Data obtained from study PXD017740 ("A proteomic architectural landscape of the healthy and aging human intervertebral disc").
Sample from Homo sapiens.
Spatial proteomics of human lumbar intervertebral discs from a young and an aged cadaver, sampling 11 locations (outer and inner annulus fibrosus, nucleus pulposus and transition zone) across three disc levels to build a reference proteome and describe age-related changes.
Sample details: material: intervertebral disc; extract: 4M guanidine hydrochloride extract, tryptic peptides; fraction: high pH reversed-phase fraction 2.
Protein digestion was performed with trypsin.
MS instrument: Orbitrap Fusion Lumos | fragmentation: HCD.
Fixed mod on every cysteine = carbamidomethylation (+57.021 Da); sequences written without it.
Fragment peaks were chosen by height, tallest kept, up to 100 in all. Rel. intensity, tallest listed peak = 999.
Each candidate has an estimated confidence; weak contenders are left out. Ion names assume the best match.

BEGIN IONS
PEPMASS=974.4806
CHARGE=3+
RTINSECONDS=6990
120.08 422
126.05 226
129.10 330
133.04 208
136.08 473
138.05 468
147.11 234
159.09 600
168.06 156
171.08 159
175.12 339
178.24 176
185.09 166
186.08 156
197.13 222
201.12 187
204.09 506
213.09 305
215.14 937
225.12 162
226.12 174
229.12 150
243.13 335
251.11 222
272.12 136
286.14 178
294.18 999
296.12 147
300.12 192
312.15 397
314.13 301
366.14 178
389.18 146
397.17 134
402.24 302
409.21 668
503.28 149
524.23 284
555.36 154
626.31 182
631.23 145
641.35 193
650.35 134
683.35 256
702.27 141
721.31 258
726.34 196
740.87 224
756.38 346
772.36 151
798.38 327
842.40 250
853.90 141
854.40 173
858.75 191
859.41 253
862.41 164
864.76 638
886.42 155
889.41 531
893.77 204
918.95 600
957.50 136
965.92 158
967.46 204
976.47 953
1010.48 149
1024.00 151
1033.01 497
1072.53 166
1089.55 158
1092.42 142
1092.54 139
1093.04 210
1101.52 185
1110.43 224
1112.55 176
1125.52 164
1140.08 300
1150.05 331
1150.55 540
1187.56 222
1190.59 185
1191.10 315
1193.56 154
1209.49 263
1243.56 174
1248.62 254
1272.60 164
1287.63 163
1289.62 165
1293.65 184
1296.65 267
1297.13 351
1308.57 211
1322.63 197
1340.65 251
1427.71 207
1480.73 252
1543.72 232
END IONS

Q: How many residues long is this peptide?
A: 25 residues long.

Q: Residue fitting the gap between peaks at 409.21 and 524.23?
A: The gap comes to 115.02. The residue that fits is aspartate (D), residue mass 115.03.

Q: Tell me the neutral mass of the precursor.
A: 2920.420 Da = 3 × (m/z − 1.00728).

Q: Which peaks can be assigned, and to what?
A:
| m/z | ion |
|---|---|
| 120.08 | immonium F |
| 129.10 | y1-H2O |
| 147.11 | y1 |
| 215.14 | a2 |
| 225.12 | b2-H2O |
| 243.13 | b2 |
| 294.18 | y2 |
| 296.12 | int. PDT-H2O |
| 300.12 | int. SPD |
| 312.15 | b3-H2O |
| 314.13 | int. PDT |
| 409.21 | y3 |
| 524.23 | y4 |
| 641.35 | int. PDTTLL |
| 683.35 | y11^2 |
| 740.87 | y12^2 |
| 798.38 | y13^2 |
| 853.90 | y14-NH3^2 |
| 854.40 | y14-NH3^2+i |
| 862.41 | y14^2 |
| 864.76 | y22^3 |
| 893.77 | y23^3 |
| 918.95 | y15^2 |
| 967.46 | y16-H2O^2 |
| 976.47 | y16^2 |
| 1024.00 | y17-H2O^2 |
| 1033.01 | y17^2 |
| 1089.55 | y18^2 |
| 1140.08 | y19^2 |
| 1190.59 | y20^2 |
| 1191.10 | b21-NH3^2 |
| 1287.63 | y22-H2O^2 |
| 1480.73 | y12 |

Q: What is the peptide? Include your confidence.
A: EISPDTTLLDLQN[Deamidated]N[Deamidated]DISELRKDDFK [98%]